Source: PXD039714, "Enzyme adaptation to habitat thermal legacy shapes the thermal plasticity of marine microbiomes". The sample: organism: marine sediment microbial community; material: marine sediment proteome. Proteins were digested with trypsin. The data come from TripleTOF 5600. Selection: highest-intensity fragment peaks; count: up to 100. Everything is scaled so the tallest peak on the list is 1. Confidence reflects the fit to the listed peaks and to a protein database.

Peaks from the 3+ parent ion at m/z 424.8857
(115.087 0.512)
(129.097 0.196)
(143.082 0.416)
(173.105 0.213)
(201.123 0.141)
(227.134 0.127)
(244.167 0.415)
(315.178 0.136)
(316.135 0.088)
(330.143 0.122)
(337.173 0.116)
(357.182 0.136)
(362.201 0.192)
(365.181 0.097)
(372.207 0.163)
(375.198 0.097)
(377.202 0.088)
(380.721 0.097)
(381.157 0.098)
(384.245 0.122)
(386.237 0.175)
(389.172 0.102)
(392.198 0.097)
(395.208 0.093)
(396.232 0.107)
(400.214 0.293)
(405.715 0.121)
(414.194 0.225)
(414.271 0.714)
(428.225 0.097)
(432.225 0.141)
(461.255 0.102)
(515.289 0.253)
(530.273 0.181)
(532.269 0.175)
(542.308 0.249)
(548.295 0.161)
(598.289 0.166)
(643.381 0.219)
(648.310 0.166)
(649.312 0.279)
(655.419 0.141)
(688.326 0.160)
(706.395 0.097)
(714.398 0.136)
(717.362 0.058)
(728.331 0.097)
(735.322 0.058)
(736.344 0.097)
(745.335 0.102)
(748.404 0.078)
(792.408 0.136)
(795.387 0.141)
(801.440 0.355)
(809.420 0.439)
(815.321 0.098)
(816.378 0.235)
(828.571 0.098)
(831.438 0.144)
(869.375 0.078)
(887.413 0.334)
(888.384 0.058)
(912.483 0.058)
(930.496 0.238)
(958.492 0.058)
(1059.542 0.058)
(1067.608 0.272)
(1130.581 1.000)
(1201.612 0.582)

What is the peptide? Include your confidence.
AAAEESAKEAAPK - confident, 99%

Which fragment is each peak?
115.087 a2; 143.082 b2; 244.167 y2; 386.237 y4; 515.289 y5; 530.273 y10^2; 643.381 y6; 801.440 y8; 887.413 b9; 912.483 y9-H2O; 930.496 y9; 1059.542 y10; 1130.581 y11; 1201.612 y12

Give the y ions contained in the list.
y2, y4, y5, y6, y8, y9, y10, y11 and y12.

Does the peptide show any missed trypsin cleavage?
Number missed: 1, directly after K8.